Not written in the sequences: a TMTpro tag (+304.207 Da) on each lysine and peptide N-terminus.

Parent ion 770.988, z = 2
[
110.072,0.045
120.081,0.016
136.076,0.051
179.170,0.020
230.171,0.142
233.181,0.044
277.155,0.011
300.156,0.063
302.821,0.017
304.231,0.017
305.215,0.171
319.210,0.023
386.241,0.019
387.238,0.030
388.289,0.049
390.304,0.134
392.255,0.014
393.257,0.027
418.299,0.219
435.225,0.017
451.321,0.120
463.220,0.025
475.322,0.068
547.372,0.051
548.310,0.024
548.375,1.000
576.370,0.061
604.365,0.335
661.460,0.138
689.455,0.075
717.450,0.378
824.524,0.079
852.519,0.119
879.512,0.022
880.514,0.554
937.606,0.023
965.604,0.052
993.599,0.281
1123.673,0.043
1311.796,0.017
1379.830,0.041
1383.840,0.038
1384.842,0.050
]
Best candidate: IGELYLPK [99%]
Modified residues: only the fixed ones; Calculated monoisotopic mass: 1539.9522 Da; Intensity explained: 85%; Backbone bonds with an ion: 7 of 7; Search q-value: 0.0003; Protein match: Serine protease inhibitor A3M (Serpina3m, Q03734); Position in protein: 306-313; Measured neutral mass: 1539.961 Da
Assignments:
* 136.08 = immonium Y
* 277.16 = internal-LY
* 300.16 = internal-GEL
* 305.22 = whole tag
* 390.30 = a(1)
* 418.30 = b(1)
* 451.32 = y(1)
* 463.22 = internal-GELY
* 475.32 = b(2)
* 548.38 = y(2)
* 576.37 = a(3)
* 604.37 = b(3)
* 661.46 = y(3)
* 689.46 = a(4)
* 717.45 = b(4)
* 824.52 = y(4)
* 852.52 = a(5)
* 880.51 = b(5)
* 937.61 = y(5)
* 965.60 = a(6)
* 993.60 = b(6)
* 1123.67 = y(7)

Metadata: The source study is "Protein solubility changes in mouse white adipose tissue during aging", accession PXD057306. Taxonomy: Mus musculus. Conditions of this sample: run type: fraction series; material: white adipose tissue; fraction: basic pH reverse phase fraction 40. Cleaved with trypsin. MS2 spectra: HCD, acquired on Q Exactive HF.